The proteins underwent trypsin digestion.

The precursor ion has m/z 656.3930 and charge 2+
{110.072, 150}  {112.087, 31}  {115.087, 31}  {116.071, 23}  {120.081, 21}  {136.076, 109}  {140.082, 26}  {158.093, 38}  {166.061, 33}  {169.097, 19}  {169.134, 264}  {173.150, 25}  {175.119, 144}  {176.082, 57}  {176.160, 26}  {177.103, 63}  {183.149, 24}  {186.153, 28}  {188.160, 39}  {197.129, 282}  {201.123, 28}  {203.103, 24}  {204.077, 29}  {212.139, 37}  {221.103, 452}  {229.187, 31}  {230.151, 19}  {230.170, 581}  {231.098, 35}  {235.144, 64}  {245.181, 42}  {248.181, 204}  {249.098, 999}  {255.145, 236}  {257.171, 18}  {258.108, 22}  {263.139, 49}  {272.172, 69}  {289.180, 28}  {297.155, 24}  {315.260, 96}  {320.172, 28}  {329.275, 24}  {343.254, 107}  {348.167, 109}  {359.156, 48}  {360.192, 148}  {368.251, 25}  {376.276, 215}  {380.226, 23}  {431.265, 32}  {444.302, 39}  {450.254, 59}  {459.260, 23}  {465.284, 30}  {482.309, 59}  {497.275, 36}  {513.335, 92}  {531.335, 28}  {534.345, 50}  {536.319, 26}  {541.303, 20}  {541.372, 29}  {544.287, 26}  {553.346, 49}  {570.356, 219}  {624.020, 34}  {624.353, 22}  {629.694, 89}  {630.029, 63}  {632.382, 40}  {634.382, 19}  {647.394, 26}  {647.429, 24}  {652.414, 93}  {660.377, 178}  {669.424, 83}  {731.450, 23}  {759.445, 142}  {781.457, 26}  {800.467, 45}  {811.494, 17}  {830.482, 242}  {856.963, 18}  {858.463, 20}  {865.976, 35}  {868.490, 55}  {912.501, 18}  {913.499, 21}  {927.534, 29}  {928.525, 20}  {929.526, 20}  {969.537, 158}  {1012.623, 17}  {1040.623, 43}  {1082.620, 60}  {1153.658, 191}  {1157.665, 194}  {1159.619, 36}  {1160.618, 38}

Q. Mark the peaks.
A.
immonium R-NH3: 112.087
y1-NH3: 158.093
y1: 175.119
whole tag: 230.170
y2-NH3: 255.145
y2: 272.172
a1: 315.260
b1: 343.254
b2: 444.302
y4-NH3: 465.284
y4: 482.309
b3: 531.335
y5-NH3: 536.319
y5: 553.346
a4: 632.382
p-H2O^2+: 647.394
y6: 652.414
b4: 660.377
a5: 731.450
b5: 759.445
y7: 781.457
b6: 830.482
y8: 868.490
b7: 927.534
y9: 969.537
a8: 1012.623
b8: 1040.623

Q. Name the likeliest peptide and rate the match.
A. (+229.16)-LTSEVAPLPR
Match confidence: 99%

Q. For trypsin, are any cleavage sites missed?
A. No, none.

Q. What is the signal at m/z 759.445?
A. m/z 759.445, ion b5, the first 5 residues (LTSEV), charge 1+.

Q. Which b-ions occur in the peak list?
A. b1, b2, b3, b4, b5, b6, b7 and b8.